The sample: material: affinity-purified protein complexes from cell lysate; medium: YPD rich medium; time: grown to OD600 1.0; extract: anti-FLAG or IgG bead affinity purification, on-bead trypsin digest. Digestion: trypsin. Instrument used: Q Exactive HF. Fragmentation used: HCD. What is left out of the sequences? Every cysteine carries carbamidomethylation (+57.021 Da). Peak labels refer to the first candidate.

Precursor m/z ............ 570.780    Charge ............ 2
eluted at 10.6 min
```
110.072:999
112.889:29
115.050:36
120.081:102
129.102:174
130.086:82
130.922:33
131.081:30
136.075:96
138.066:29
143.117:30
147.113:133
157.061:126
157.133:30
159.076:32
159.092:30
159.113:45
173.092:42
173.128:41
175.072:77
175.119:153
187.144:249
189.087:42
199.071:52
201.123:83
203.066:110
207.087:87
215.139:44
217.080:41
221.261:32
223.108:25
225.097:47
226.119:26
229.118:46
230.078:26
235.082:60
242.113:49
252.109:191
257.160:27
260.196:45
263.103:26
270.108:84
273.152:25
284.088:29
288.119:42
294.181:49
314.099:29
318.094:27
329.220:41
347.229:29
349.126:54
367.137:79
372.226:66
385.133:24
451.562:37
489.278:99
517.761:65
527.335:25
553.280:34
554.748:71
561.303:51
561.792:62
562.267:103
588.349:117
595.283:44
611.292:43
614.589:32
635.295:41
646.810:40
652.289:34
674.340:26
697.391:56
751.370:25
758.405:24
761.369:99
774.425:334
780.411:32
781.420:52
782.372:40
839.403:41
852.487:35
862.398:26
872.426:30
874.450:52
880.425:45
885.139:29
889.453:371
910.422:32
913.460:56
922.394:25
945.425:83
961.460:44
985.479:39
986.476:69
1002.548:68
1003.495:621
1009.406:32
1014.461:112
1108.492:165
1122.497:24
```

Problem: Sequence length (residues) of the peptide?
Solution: 9 residues.

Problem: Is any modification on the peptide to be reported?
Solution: No.

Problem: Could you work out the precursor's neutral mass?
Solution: First m/z − 1.00728, then × 2: 1139.545 Da.

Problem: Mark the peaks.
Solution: 175.119 y1 +R | 489.278 y4 +SQV | 588.349 y5 +V | 774.425 y6 +W | 889.453 y7 +D | 1003.495 y8 +N | 252.109 b2 +HN | 367.137 b3 +D | 652.289 b5 +WV | 257.160 y2-NH3 | 872.426 y7-NH3 | 985.479 y8-H2O | 986.476 y8-NH3 | 235.082 b2-NH3 | 349.126 b3-H2O | 562.267 precursor-NH3++ | 230.078 internal ND | 110.072 H immonium | 159.092 W immonium

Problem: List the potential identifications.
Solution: HNDWVSQVR
Confidence: 0.99
Runners-up: nothing close

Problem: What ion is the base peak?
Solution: The m/z 110.072 peak is H immonium, meaning the immonium ion of histidine.